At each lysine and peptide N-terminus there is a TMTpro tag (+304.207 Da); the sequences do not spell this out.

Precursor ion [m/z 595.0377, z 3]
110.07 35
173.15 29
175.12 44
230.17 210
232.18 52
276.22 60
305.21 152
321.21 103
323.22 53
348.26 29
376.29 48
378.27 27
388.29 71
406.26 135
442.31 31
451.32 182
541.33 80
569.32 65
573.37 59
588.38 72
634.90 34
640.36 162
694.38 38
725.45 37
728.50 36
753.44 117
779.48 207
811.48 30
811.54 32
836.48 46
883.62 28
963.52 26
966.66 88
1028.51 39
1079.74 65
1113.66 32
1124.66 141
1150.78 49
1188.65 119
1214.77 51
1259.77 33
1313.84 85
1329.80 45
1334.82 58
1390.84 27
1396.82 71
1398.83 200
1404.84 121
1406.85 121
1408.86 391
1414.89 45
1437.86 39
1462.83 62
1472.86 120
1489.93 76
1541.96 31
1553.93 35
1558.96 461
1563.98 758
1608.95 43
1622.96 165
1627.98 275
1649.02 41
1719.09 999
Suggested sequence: TYALM[+15.9949]KK, probability 90%
Modifications: oxidation on M5
Matched intensity: 19%
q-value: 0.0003
Organism: Mus musculus
Order not fixed by the main ion series: none
Assignments: tag ion at 305.21, a(1) at 378.27, b(1) at 406.26, y(2)^2 at 442.31, y(1) at 451.32, a(2) at 541.33, b(2) at 569.32, b(3) at 640.36, a(4) at 725.45, b(4) at 753.44, b(5)-CH4SO at 836.48, y(2) at 883.62, y(3)-CH4SO at 966.66, y(4)-CH4SO at 1079.74, y(5)-CH4SO at 1150.78, y(5) at 1214.77, y(6)-CH4SO at 1313.84

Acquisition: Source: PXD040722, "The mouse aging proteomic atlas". Sample species: Mus musculus. The protease here was trypsin. Spectrometer: Orbitrap Fusion Lumos.